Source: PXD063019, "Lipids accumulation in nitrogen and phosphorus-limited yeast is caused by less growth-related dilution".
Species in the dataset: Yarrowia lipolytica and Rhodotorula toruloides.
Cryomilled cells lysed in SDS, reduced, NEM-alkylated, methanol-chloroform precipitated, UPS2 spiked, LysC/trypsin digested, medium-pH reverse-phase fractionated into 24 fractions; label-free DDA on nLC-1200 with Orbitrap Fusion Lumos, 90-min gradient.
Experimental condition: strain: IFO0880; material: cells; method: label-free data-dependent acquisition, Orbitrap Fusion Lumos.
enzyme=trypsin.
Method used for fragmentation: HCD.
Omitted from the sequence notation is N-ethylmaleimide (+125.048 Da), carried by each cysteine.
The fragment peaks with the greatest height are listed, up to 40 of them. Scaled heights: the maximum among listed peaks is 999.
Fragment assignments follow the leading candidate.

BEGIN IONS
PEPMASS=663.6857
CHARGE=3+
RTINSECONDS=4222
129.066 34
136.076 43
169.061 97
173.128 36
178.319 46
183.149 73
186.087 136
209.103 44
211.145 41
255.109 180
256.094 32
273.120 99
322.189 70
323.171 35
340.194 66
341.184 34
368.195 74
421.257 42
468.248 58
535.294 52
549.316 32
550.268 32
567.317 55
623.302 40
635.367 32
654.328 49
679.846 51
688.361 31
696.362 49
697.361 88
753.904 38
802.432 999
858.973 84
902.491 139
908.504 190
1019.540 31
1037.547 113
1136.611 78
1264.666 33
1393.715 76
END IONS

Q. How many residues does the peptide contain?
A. A total of 17 residues.

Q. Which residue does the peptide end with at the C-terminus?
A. Lysine (K)

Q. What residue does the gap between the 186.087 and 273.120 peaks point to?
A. They sit 87.033 apart, and that matches serine (S) (residue mass 87.032).

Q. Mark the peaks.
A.
- 169.061: b2-17
- 183.149: int IP-28
- 186.087: b2
- 211.145: int IP
- 255.109: b3-18
- 256.094: b3-17
- 273.120: b3
- 368.195: b4-18
- 468.248: int PIEQ
- 567.317: int PIEQV
- 688.361: y11-18(2+)
- 696.362: int PIEQVE
- 697.361: y11(2+)
- 753.904: y12(2+)
- 802.432: y13(2+)
- 858.973: y14(2+)
- 902.491: y15(2+)
- 908.504: y7
- 1019.540: y8-18
- 1037.547: y8
- 1136.611: y9
- 1264.666: y10
- 1393.715: y11

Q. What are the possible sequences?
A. GQSIPIEQVEPWHEIVK (confidence 99%)

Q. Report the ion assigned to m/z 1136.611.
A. The peak at m/z 1136.611 is assigned to y9, which represents the last 9 residues (VEPWHEIVK), charge 1+.